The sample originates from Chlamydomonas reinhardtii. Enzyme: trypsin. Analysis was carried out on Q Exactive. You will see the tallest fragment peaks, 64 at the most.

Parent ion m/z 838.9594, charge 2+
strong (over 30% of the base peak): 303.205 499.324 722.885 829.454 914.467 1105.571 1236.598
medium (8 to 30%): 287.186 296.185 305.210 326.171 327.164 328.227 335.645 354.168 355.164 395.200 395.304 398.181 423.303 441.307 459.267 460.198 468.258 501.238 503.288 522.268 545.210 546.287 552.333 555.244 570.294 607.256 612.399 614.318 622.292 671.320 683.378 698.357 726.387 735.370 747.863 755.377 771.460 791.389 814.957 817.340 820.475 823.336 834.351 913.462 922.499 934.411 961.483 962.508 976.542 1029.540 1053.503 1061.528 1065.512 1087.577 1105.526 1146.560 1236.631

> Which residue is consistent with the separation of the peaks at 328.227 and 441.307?
The residue matching the gap of 113.080 is leucine or isoleucine (L/I), residue mass 113.084.

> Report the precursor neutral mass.
From (m/z − 1.00728) × 2 we get 1675.904 Da.

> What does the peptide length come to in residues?
The peptide is 15 residues long.

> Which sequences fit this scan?
LLTLMEFNCLPVVGK
Assignment confidence: 99%

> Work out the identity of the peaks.
499.324 (y(5)), 829.454 (y(8)), 1105.571 (y(10)), 1236.598 (y(11)), 303.205 (y(3)), 1065.512 (b(9)), 612.399 (y(6)), 459.267 (LTLM internal), 976.542 (y(9)), 962.508 (b(8)), 423.303 (b(4)-18), 441.307 (b(4)), 328.227 (b(3)), 683.378 (b(6)-18), 1087.577 (y(10)-18)

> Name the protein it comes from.
Uncharacterized protein (CHLRE_02g077200v5, A0A2K3E093), residues 119 to 133.

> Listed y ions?
y3, y5, y6, y8, y9, y10 and y11.

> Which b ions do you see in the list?
b3, b4, b8 and b9.

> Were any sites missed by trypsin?
Zero.